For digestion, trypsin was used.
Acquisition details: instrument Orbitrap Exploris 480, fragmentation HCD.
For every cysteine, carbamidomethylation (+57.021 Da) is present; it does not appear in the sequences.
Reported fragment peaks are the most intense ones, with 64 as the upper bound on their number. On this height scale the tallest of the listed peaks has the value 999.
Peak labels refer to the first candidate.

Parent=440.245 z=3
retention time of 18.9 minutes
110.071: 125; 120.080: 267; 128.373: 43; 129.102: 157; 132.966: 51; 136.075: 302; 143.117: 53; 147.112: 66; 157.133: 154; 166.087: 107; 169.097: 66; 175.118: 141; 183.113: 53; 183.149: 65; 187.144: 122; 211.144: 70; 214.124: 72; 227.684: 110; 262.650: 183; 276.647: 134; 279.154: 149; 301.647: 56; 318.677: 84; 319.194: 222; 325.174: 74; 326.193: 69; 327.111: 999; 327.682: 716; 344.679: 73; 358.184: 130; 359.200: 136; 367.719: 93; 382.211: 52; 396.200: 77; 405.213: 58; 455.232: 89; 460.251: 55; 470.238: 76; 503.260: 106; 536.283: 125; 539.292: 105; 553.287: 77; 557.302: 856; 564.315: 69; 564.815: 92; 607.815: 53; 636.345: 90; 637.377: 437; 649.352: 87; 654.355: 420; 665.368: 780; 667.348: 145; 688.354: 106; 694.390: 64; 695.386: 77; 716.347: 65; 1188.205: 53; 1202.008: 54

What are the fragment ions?
- y1, 175.118
- y3, 359.200
- y4, 460.251
- y5, 557.302
- y5(2+), 279.154
- y6, 654.355
- y6(2+), 327.682
- b3, 358.184
- b4, 455.232
- b5(2+), 276.647
- b6, 665.368
- y5-18, 539.292
- y6-18, 636.345
- y6-18(2+), 318.677
- a6, 637.377
- int. PL-28, 183.149
- int. PL, 211.144

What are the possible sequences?
SNRPPLPPTPSR, confident, 99%

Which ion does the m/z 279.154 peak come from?
That peak, m/z 279.154, is y5(2+): the last 5 residues (PTPSR), charge 2+.

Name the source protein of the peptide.
WAS/WASL-interacting protein family member 1 (WIPF1, O43516), residues 247 to 258.

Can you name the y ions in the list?
y1, y3, y4, y5 and y6.